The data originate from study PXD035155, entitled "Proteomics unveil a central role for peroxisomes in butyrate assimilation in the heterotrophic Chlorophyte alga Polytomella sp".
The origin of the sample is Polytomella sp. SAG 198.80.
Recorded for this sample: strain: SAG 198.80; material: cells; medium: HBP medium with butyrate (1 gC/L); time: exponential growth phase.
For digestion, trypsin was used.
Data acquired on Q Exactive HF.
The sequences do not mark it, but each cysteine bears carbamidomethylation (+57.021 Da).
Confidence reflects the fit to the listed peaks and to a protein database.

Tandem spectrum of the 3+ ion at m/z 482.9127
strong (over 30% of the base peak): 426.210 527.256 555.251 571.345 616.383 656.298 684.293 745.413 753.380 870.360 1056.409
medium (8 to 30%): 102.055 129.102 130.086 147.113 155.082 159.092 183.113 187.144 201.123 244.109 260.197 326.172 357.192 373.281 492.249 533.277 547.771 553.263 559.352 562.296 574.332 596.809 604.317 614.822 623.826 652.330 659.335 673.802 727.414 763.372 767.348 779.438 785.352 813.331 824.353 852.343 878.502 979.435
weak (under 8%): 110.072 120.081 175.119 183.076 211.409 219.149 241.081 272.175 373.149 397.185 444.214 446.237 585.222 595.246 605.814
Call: EASREEEGWIIK
Certainty: very strong, 99%
Formula: C63H99N17O22 | Monoisotopic mass: 1445.7151 Da | Precursor error: +0.8 ppm | Intensity explained: 51% | Backbone bonds with an ion: 9 of 11 | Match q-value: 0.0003 | Source protein: glucose-1-phosphate adenylyltransferase (PPAR00522_LOCUS19355, A0A7S0VIW4) | Protein positions: 226-237 | Order not fixed by the main ion series: S3-R4
Peak assignments: 147.113 y1 +K, 260.197 y2 +I, 373.281 y3 +I, 187.144 y3++, 559.352 y4 +W, 616.383 y5 +G, 745.413 y6 +E, 623.826 y10++, 659.335 y11++ +A, 444.214 b4, 129.102 y1-H2O, 130.086 y1-NH3, 727.414 y6-H2O, 614.822 y10-H2O++, 183.076 b2-H2O, 426.210 b4-H2O, 555.251 b5-H2O, 684.293 b6-H2O, 813.331 b7-H2O, 870.360 b8-H2O, 102.055 a1, 244.109 int. GW, 357.192 int. GWI, 373.149 int. EGW, 159.092 Imm-W